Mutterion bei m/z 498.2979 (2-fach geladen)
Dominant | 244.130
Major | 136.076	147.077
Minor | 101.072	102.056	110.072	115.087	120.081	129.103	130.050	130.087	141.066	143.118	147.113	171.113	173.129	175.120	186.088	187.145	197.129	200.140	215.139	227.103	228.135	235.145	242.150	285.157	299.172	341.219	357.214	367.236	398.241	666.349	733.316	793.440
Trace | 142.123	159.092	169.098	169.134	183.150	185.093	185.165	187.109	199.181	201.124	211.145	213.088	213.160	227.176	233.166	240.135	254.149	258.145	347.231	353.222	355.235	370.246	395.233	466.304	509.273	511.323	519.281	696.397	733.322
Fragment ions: 147.077 -> y1 | 244.130 -> y2 | 357.214 -> y3 | 171.113 -> b2 | 285.157 -> b3 | 398.241 -> b4 | 511.323 -> b5 | 130.050 -> y1-NH3 | 227.103 -> y2-NH3 | 143.118 -> a2 | 370.246 -> a4 | 299.172 -> internal ANL | 341.219 -> internal NLL | 355.235 -> internal LLQ | 101.072 -> imm. Q
Top candidate: VANLLQIPQ
Estimated confidence: 0.99
Modified residues: none
Molecular formula: C45H78N12O13
Precursor mass error: +0.1 ppm
Intensity explained: 40%
Backbone bonds with an ion: 7 of 8
Organism: Homo sapiens
Precursor neutral mass: 994.581 Da

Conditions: Taxon: Homo sapiens. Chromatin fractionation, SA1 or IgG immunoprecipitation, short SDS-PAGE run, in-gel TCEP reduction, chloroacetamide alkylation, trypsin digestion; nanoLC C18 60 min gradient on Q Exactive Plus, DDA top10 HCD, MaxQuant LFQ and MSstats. Conditions of this sample: strain: HCT116 RAD21-mAID-mClover OsTIR1; material: chromatin-bound protein immunoprecipitate. For digestion, trypsin was used. Where isotope peaks gave a fragment's charge, it was converted to its singly charged m/z.